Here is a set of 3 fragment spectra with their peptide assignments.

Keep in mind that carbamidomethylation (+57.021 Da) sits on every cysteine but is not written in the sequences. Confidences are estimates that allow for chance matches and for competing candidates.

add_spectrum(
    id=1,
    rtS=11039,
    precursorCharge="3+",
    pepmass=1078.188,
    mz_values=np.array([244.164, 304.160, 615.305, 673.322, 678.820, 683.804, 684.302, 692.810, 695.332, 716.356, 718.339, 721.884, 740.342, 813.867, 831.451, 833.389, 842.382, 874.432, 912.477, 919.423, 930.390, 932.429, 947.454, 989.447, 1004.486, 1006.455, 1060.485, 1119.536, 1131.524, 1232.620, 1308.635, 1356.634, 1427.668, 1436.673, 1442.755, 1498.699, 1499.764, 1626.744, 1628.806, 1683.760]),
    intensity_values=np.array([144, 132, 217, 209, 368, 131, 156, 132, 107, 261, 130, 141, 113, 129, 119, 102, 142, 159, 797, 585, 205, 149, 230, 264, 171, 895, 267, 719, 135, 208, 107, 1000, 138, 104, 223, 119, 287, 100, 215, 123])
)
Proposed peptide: QIEEAFGVSAAASAGVVM(+15.99)AAPGAAAGGGGGEVAEEK, probability 0.90
Mods: oxidation on M18
Marked peaks: [(1356.634, "y16"), (678.820, "y16^2"), (1060.485, "y12"), (989.447, "y11"), (874.432, "b8"), (932.429, "y10"), (1427.668, "y17"), (1131.524, "y13"), (718.339, "b6"), (1498.699, "y18")]

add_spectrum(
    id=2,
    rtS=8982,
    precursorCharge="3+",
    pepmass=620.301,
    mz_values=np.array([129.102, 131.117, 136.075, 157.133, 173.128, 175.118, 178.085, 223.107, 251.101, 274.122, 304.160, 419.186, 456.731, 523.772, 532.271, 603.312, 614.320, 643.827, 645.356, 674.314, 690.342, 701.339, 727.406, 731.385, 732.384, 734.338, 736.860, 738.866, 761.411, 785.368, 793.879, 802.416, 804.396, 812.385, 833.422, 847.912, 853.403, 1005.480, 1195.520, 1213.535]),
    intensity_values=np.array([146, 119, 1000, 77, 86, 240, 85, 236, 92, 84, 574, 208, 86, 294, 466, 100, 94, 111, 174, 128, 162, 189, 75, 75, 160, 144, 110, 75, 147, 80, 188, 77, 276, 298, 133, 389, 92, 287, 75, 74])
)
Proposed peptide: LCNANGMSHLSTGDLLR, probability 0.90
Mods: only the fixed ones
Marked peaks: [(175.118, "y1"), (761.411, "y7"), (643.827, "y12^2"), (274.122, "b2")]

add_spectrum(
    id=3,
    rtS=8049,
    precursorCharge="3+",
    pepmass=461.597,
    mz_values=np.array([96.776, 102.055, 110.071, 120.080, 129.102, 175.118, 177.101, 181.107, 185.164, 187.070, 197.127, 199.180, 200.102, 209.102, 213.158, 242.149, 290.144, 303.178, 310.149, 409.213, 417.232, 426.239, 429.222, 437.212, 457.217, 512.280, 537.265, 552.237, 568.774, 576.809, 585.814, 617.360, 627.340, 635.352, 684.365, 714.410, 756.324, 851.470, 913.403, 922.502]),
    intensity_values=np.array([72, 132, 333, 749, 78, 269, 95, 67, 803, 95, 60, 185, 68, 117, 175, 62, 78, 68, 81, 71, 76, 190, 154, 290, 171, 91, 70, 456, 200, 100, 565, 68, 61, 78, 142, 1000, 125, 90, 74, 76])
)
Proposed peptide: LVFTAHPTEIVR, probability 0.99
Mods: none
Marked peaks: [(714.410, "y6"), (185.164, "a2"), (120.080, "imm. F"), (585.814, "y10^2"), (110.071, "imm. H"), (175.118, "y1"), (426.239, "y7^2"), (213.158, "b2"), (457.217, "internal-FTAH"), (102.055, "imm. E"), (209.102, "internal-AH"), (576.809, "y10-18^2"), (512.280, "y9^2"), (851.470, "y7"), (310.149, "internal-TAH"), (635.352, "y11^2"), (922.502, "y8"), (417.232, "y7-18^2"), (617.360, "y5"), (181.107, "internal-AH-28")]
Probable second peptide in the scan: KAQLGEGFDFDR [z=3] - y2 290.144, y3 437.212, y4 552.237, b6 627.340, b7 684.365, y6 756.324

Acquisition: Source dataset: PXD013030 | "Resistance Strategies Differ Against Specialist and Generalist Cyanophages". Proteins extracted in 2% SDC with sonication, reduced, alkylated and digested twice with trypsin, desalted on C18 tips; label-free reverse-phase nanoLC (180 min gradient) on a Q Exactive Plus, positive mode, top-10 HCD. Conditions of this sample: organism: Synechococcus; treatment: cyanophage infection. Proteolysis was carried out with trypsin. Fragmentation used: HCD.